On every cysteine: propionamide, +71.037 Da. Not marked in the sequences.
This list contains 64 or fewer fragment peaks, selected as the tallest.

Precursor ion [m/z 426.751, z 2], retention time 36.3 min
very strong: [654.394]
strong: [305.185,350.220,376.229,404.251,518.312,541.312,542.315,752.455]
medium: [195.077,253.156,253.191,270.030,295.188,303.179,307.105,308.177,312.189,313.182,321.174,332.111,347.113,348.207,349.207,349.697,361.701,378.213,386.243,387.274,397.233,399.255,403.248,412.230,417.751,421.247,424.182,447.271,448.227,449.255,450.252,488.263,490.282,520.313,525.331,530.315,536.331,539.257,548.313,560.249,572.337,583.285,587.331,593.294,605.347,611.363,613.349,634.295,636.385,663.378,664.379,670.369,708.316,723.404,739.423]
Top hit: TPLHVASK (confidence 95%)
Chemical formula: C38H65N11O11; Calculated mass: 851.4865 Da; Backbone bonds with an ion: 5 of 7; Measured neutral mass: 851.487 Da; Peptide ends: one end was not made by the enzyme
Marked peaks: 305.185 (y3 +ASK) | 404.251 (y4 +V) | 541.312 (y5 +H) | 654.394 (y6 +L) | 376.229 (y7²⁺ +P) | 312.189 (b3 +TPL) | 449.255 (b4 +H) | 548.313 (b5 +V) | 386.243 (y4-H2O) | 636.385 (y6-H2O) | 530.315 (b5-H2O) | 417.751 (p-H2O²⁺) | 350.220 (LHV internal) | 447.271 (PLHV internal) | 518.312 (PLHVA internal) | 605.347 (PLHVAS internal)

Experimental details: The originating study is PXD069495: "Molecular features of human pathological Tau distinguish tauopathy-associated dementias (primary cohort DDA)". The specimen is from Homo sapiens. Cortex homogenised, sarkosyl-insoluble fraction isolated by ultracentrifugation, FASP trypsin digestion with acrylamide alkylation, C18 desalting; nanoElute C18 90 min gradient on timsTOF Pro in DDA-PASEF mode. Sample conditions: material: cerebral cortex; clinical group: chronic traumatic encephalopathy; extract: sarkosyl-insoluble fraction. Peptides were generated by digestion with trypsin. The measurements were made on timsTOF Pro.